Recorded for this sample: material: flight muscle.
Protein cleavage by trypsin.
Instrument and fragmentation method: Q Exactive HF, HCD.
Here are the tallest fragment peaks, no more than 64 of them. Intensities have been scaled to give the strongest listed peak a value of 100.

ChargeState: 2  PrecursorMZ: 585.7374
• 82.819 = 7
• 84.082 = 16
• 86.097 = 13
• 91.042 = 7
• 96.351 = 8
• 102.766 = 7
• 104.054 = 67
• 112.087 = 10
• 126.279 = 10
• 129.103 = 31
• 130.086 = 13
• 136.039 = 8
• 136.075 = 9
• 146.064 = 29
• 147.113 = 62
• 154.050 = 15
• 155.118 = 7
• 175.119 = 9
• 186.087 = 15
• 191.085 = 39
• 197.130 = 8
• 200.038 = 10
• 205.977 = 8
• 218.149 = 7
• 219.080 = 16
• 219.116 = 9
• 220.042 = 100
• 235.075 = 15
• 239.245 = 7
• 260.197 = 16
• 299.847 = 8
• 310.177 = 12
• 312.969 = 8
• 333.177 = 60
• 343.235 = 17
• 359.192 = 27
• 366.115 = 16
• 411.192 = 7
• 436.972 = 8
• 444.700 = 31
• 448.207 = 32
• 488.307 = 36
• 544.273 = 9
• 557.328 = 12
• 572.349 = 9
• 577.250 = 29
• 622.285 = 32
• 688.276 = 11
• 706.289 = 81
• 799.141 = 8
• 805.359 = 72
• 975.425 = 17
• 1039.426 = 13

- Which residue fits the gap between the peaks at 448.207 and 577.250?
  The peaks are 129.043 apart, matching glutamate (E) with residue mass 129.043.

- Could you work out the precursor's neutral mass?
  Applying (m/z − 1.00728) × 2 yields 1169.460 Da.

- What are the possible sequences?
  MSM[Oxidation]VEEDGEK - fairly confident

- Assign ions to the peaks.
  84.082 = Imm-K-NH3 | 104.054 = Imm-M | 129.103 = y1-H2O | 130.086 = y1-NH3 | 147.113 = y1 | 191.085 = a2 | 219.080 = b2 | 235.075 = internal SM[Oxidation] | 333.177 = y3 | 366.115 = b3 | 448.207 = y4 | 577.250 = y5 | 688.276 = y6-H2O | 706.289 = y6 | 805.359 = y7 | 975.425 = y9-CH4SO | 1039.426 = y9

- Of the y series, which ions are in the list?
  y1, y3, y4, y5, y6, y7 and y9.

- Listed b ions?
  b2 and b3.

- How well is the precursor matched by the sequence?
  Using the theoretical m/z of 585.7363, one obtains an error of +1.9 ppm.